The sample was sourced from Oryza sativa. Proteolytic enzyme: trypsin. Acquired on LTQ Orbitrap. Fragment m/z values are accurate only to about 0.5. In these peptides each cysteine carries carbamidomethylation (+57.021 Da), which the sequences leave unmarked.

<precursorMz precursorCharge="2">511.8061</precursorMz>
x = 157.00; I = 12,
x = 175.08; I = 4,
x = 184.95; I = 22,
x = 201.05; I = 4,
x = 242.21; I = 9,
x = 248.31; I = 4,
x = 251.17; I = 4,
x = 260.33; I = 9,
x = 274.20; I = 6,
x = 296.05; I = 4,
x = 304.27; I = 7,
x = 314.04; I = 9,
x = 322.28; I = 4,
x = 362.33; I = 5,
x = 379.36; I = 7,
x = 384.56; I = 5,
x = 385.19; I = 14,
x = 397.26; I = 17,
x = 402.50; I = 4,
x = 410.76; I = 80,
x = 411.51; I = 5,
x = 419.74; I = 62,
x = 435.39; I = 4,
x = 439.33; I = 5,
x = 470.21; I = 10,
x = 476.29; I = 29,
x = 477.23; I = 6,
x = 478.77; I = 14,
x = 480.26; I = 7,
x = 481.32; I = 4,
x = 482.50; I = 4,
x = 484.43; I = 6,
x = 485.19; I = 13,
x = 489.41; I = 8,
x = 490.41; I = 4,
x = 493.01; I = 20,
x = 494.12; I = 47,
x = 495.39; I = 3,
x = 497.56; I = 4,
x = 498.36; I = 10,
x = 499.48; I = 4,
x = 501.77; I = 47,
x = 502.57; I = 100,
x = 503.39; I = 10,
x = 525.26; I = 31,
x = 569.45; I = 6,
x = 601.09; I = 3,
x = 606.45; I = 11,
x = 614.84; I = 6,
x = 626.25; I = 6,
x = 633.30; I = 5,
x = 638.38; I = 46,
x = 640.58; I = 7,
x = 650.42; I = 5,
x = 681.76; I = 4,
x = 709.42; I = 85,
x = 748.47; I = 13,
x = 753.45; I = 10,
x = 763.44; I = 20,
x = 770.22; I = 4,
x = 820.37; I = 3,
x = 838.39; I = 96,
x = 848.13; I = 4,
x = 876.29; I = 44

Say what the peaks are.
260.33,y2
397.26,y3
525.26,y4
638.38,y5
709.42,y6
838.39,y7
419.74,y7^2
476.29,y8^2
314.04,b3
385.19,b4
498.36,b5
626.25,b6
763.44,b7
242.21,y2-H2O
820.37,y7-H2O
296.05,b3-H2O
480.26,b5-H2O
157.00,a2
502.57,parent-H2O^2
499.48,b5+i

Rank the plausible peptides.
ALEAIQHLK, 99%